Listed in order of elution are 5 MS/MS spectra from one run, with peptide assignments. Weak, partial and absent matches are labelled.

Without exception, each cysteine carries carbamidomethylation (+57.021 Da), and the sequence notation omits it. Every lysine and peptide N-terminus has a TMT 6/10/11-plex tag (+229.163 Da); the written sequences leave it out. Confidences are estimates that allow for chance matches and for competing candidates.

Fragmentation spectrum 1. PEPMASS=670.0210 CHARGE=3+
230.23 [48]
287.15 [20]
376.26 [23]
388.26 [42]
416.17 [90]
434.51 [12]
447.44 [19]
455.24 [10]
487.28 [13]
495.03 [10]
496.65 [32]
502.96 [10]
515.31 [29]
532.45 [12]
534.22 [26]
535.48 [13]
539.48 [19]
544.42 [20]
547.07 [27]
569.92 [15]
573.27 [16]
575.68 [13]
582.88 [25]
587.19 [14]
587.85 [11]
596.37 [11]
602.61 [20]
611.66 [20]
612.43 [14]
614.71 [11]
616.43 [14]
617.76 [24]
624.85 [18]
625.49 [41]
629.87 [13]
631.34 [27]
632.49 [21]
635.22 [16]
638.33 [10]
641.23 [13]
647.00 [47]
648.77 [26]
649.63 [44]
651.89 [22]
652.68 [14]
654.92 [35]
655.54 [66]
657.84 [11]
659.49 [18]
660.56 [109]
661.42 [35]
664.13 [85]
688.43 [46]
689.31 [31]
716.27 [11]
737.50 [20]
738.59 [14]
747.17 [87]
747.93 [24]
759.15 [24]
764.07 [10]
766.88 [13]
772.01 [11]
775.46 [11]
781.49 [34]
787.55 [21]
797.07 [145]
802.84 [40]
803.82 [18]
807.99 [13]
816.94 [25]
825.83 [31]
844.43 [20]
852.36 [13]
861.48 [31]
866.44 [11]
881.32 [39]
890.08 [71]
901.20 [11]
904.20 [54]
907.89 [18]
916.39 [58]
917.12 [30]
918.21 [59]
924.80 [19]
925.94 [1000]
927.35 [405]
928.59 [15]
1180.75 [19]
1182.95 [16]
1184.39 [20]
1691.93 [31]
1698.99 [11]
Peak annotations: no assignments
Ranked matches: not identified

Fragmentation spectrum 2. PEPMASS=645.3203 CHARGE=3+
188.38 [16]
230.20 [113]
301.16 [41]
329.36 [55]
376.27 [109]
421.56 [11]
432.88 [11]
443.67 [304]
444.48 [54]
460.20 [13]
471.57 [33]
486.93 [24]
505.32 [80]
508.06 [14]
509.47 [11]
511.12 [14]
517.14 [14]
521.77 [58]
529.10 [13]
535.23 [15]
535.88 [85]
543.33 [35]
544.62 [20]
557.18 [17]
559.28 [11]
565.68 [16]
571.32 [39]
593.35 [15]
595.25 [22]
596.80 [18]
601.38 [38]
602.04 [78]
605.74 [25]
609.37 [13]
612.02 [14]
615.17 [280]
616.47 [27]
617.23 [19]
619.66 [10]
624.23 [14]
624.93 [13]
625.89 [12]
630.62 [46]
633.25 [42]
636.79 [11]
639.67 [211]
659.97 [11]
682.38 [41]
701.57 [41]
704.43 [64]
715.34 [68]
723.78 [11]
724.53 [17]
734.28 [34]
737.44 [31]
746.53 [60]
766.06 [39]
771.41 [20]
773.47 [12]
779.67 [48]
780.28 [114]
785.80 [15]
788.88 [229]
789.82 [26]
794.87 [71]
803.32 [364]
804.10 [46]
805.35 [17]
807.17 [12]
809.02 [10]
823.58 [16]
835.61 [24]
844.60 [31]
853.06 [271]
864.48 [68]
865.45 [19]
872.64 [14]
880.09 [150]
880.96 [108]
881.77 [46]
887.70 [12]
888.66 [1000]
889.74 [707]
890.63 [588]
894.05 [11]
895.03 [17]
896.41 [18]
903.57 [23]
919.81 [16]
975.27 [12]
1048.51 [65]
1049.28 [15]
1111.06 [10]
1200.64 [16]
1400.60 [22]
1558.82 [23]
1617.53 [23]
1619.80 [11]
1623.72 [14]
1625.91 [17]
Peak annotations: y1 +K at 376.27; y2 +E at 505.32; y3 +Q at 633.25; y4 +A at 704.43; y5 +C at 864.48; y9++ at 682.38; y10++ +Q at 746.53; y11++ +N at 803.32; b1 +V at 329.36; b3 +NQ at 571.32; b4 +Y at 734.28; b7++ +ANE(na) at 535.88; b10++ +CAQ at 715.34; b11 +E at 1558.82; b11++ at 780.28; y10-H2O++ at 737.44; a3 at 543.33; p-H2O+++ at 639.67; y5 isotope at 865.45
Ranked matches:
1. VNQYANECAQEK and a sodium ion in place of a proton (+21.982 Da), position not fixed by the fragments	0.90
Organism: Mus musculus

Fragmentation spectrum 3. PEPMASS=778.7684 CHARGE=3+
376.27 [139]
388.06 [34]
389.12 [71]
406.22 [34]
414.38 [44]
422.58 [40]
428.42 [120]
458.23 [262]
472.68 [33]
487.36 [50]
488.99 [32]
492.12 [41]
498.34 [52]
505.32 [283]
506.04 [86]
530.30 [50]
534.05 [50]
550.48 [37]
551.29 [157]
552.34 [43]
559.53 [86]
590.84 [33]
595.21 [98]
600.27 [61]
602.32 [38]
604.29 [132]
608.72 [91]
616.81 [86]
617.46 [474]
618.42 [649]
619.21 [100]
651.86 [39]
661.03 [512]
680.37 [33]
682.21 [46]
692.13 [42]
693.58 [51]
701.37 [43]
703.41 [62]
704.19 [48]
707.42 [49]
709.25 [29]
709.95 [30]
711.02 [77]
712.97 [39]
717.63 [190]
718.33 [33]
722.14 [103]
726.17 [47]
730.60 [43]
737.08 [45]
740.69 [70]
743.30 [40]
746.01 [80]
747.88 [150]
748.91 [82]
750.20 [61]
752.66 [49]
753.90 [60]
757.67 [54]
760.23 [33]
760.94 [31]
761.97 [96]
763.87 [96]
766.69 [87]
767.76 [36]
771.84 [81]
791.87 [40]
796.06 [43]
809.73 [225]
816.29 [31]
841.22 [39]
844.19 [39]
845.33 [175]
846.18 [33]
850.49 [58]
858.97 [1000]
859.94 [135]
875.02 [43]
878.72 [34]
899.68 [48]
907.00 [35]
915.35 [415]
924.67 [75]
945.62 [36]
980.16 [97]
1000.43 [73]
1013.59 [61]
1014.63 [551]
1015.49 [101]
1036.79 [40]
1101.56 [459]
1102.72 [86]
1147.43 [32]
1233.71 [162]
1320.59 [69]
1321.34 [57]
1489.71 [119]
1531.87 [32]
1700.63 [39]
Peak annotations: y1 +K at 376.27; y2 +E at 505.32; y3 +I at 618.42; y4 +V at 717.63; y5 +Q at 845.33; y8 +PYQ at 1233.71; y8++ at 617.46; y9++ +S at 661.03; b2 +VV at 428.42; b3 +M at 559.53; b5 +GN at 730.60; b7++ +NA at 458.23; b8 +V at 1014.63; b9 +S at 1101.56; b9++ at 551.29; b12 +PYQ at 1489.71; b13++ +Q at 809.73; b14++ +V at 858.97; b16++ +IE at 980.16; b7 or b15++ at 915.35; y5 isotope at 846.18; b8 isotope at 1015.49; b9 isotope at 1102.72
Ranked matches:
1. VVMGNNAVSPYQQVIEK	0.99
Mods: only the fixed ones | Calculated monoisotopic mass: 2333.2819 Da | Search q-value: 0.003 | Organism: Homo sapiens

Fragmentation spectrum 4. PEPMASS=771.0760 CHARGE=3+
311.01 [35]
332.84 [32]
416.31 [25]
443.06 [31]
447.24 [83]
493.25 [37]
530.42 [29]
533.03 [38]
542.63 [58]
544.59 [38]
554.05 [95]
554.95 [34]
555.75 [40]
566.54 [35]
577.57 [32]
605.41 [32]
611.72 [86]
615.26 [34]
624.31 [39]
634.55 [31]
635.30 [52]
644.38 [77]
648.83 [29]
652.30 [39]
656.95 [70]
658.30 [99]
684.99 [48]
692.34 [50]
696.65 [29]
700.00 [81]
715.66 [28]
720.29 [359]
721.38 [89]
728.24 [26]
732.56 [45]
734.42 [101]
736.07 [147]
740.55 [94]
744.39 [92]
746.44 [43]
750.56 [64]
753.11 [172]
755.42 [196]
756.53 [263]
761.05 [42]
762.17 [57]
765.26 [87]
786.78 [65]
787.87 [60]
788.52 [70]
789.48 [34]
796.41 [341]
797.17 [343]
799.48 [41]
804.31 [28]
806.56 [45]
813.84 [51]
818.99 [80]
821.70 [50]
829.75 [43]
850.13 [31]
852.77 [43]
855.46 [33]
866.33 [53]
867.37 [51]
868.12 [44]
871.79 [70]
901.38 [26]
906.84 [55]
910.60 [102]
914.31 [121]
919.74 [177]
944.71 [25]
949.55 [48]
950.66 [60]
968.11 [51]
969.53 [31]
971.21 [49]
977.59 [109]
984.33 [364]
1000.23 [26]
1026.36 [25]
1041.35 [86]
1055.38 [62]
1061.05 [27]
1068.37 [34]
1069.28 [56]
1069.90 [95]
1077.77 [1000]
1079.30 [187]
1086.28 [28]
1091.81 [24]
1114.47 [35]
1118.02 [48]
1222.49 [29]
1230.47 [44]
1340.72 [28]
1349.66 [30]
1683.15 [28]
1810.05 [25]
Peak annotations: y2 +AK at 447.24; y4 +NM at 692.34; y8++ at 611.72; y11++ +LGL at 753.11; y12++ +S at 796.41; y14++ +ID at 910.60; y15++ +F at 984.33; b3 +DFI at 605.41; b4 +D at 720.29; b7 +SLG at 977.59; b10 +LLH at 1340.72; b11++ +E(na) at 746.44; y11-NH3++ or y11-H2O++ at 744.39; p-H2O+++ at 765.26; b4 isotope at 721.38
Ranked matches:
1. DFIDSLGLLHEQNMAK with a sodium ion in place of a proton (+21.982 Da); the site is not settled	0.90

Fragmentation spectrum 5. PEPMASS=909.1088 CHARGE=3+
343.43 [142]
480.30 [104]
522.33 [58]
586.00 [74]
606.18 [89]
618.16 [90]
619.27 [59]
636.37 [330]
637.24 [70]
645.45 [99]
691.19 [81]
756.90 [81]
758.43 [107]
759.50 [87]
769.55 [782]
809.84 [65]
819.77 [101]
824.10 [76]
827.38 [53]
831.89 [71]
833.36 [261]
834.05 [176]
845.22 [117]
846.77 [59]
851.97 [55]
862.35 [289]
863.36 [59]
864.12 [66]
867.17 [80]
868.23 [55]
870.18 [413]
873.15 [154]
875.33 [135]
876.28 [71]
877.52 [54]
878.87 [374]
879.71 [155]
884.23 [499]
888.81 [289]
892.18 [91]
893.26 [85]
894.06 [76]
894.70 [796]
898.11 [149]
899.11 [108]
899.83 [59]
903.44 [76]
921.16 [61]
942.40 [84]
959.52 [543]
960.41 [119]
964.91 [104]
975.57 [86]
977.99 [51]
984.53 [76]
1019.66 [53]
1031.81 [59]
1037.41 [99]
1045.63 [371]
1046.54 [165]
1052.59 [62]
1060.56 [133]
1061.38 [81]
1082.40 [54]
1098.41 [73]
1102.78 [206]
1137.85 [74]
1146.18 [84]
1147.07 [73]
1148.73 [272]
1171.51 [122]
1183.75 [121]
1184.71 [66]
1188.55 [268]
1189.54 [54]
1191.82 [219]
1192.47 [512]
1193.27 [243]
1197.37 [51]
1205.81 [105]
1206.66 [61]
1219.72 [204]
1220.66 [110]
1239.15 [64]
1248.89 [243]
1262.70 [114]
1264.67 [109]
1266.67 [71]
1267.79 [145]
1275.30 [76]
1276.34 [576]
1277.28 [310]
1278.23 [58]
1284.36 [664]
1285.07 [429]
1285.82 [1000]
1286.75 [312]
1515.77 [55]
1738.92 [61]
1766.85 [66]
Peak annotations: y4 at 522.33; y5 +N at 636.37; y7 +PE at 862.35; y8 +P at 959.52; y8++ at 480.30; y9 +T at 1060.56; y10 +Q at 1188.55; y13++ +CFE(na) at 824.10; y16++ +SFS at 984.53; y19++ +TNL at 1148.73; y20++ +S at 1192.47; b1 +L at 343.43; b4 +STN at 645.45; b5 +L at 758.43; b11++ at 769.55; b12++ +Q at 833.36; b13 +T at 1766.85; b13++ at 884.23; b16++ +PPE at 1045.63; b17++ +N at 1102.78; b18++ +S at 1146.18; b19++ +F at 1219.72; b20++ +L at 1276.34; y8-NH3 at 942.40; b6-H2O at 827.38; b7-NH3 or y16-H2O++ at 975.57; y5 isotope at 637.24; y7 isotope at 863.36; y8 isotope at 960.41; y9 isotope at 1061.38; y10 isotope at 1189.54
Ranked matches:
1. LSTNLSFSCFEQTPPENSFLR, carrying a sodium ion in place of a proton (+21.982 Da) at an undetermined site	0.90
Organism: Mus musculus

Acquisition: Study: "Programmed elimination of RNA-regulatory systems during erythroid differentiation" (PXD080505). The study covers Homo sapiens and Mus musculus. For digestion, trypsin was used. Frag. method: CID. Expect fragment mass errors of up to 0.5 m/z.